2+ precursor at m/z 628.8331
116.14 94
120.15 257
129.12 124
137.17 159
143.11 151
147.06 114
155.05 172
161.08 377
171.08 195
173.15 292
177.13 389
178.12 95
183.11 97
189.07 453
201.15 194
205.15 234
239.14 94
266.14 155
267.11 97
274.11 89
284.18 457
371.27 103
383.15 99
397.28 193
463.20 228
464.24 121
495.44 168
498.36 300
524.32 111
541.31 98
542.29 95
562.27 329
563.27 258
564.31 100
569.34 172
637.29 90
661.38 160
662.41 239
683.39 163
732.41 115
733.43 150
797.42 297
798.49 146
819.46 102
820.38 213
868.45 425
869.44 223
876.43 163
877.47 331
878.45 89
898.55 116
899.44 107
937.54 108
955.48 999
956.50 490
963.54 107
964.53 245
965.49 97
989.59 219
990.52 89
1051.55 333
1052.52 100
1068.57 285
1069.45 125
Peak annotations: [(137.17, "y1-H2O+"), (155.05, "y1+"), (161.08, "a2+"), (171.08, "b2-H2O+"), (189.07, "b2+"), (266.14, "y2-H2O+"), (274.11, "a3+"), (284.18, "y2+"), (371.27, "b4-H2O+"), (397.28, "y3+"), (498.36, "y4+"), (569.34, "y5+"), (683.39, "y6+"), (797.42, "y7+"), (798.49, "y7+ isotope"), (868.45, "y8+"), (869.44, "y8+ isotope"), (955.48, "y9+"), (956.50, "y9+ isotope"), (1051.55, "y10-NH3+"), (1052.52, "y10-NH3+ isotope"), (1068.57, "y10+"), (1069.45, "y10+ isotope")]
Putative peptide: TSLSANNATLEK[Label:13C(6)15N(2)]
Posterior probability: 0.99
Competing matches: -
PTMs: a heavy SILAC label on K12 | Share of listed intensity explained: 49% | Bonds covered: 10 of 11 | Neutral mass: 1255.652 Da | Stretches of unproven order: T1-S2

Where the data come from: organism=Homo sapiens. Tandem mass spectra were obtained on Orbitrap Fusion. MS2 resolution: low (0.5 m/z tolerance).